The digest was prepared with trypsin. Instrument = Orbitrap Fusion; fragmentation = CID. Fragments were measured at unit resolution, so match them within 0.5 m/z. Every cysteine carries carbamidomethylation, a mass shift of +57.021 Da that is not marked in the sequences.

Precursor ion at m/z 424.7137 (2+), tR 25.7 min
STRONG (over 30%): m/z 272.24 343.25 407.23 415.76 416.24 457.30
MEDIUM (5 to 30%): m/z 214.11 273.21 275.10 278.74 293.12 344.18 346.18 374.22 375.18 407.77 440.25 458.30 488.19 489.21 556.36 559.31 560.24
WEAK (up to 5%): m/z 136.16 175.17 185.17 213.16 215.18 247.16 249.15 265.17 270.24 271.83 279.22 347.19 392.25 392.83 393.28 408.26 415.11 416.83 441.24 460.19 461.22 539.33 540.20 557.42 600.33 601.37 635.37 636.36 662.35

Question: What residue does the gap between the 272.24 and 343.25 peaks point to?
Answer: For a gap of 71.01, the match is alanine (A), with residue mass 71.04.

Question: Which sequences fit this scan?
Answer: EYVNAPR
P(correct): 0.99

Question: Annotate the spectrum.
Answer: y1 at 175.17; a2 at 265.17; y2 at 272.24; b2-H2O at 275.10; y5++ at 278.74; b2 at 293.12; y3 at 343.25; b3-H2O at 374.22; b3 at 392.25; precursor-H2O++ at 415.76; y4-NH3 at 440.25; y4-NH3 iso1 at 441.24; y4 at 457.30; y4 iso1 at 458.30; b4-H2O at 488.19; y5-NH3 at 539.33; y5 at 556.36; y5 iso1 at 557.42; b5-H2O at 559.31

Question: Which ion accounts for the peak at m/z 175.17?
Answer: The peak at m/z 175.17 is y1: the last residue (R), charge 1+.

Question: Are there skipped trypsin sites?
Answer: Zero missed sites.

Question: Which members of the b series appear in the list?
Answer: b2 and b3.

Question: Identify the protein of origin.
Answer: Light harvesting protein (AB1Y20_008348, A0AB34IR02), residues 50 to 56.